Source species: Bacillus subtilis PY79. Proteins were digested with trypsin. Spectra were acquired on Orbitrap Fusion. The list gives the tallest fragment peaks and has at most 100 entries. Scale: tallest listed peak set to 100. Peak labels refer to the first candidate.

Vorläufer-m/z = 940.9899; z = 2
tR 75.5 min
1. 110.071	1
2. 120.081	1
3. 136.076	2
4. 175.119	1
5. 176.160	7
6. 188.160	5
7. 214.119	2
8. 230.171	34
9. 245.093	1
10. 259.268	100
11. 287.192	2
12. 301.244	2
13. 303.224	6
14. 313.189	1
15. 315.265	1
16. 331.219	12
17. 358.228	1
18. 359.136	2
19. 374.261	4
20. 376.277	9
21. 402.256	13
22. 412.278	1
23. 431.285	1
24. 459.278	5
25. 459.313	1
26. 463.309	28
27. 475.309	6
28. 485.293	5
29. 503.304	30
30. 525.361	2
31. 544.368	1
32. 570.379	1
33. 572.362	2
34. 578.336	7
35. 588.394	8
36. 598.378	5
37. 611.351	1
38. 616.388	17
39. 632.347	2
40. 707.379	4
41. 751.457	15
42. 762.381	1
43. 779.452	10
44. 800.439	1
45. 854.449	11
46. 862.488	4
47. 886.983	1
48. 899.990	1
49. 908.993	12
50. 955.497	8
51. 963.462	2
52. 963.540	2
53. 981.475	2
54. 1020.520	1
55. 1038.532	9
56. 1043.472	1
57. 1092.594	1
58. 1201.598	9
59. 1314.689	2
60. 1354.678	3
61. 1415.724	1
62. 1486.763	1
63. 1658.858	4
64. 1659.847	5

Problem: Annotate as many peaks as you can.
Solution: tag ion 230.171 | b3 503.304 | y2 463.309 | b4 616.388 | a5 751.457 | b2 402.256 | precursor-64(2+) 908.993 | b1 331.219 | y5 854.449 | b5 779.452 | y7-64 1038.532 | y8-64 1201.598 | y1 376.277 | a4 588.394 | y6 955.497 | y3 578.336 | a1 303.224 | a3 475.309 | b3-18 485.293 | b4-18 598.378 | y4 707.379 | a2 374.261 | b6-64 862.488 | b10-64 1354.678 | b7-64 963.540 | immonium Y 136.076 | y9-64 1314.689 | y10-64 1415.724 | immonium F 120.081 | y11-64 1486.763

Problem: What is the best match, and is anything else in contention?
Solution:
* [+229.1629]-TATIYM[+15.9949]TFEN[+0.9840]SK[+229.1629] (confidence 0.99)

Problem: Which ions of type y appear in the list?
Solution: y1, y2, y3, y4, y5 and y6.